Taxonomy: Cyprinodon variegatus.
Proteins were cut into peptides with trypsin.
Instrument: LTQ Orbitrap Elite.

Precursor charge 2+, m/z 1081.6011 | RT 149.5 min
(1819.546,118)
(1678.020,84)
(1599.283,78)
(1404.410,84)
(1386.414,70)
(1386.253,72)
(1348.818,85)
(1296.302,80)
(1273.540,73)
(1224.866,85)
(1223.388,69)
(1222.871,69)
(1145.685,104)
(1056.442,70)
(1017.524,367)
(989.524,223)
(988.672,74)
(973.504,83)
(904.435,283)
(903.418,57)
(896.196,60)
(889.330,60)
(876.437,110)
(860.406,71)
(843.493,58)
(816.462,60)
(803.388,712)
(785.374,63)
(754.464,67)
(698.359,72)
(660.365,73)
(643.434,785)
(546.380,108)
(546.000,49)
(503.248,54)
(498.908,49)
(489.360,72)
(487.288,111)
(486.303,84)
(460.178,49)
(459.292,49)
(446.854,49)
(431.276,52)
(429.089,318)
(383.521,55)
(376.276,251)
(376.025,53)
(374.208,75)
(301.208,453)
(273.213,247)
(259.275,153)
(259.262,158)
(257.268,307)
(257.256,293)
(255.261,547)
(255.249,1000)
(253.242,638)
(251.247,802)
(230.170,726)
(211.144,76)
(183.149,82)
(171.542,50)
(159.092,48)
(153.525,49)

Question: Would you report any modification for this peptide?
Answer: Yes, it has a TMT 6/10/11-plex tag on the N-terminus and a TMT 6/10/11-plex tag on K15.

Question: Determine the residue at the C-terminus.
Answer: Lysine (K)

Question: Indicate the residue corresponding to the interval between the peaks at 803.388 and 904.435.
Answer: Delta = 101.047; match: threonine (T) (residue mass 101.048).

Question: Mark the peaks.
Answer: y4 at 643.434 | intact tag at 230.170 | b5 at 803.388 | b1 at 301.208 | b7 at 1017.524 | b6 at 904.435 | y1 at 376.276 | a1 at 273.213 | a7 at 989.524 | b2 at 487.288 | a6 at 876.437 | y3 at 546.380 | y8 at 1145.685 | int(PIY) at 374.208 | y2 at 489.360 | y5-18 at 754.464 | b5-18 at 785.374 | int(PIYE) at 503.248 | a2 at 459.292 | imm(W) at 159.092

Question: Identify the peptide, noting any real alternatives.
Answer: (tmt)-AWNSDTLPIYEPGLK(tmt) 99%

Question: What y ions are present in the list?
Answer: y1, y2, y3, y4 and y8.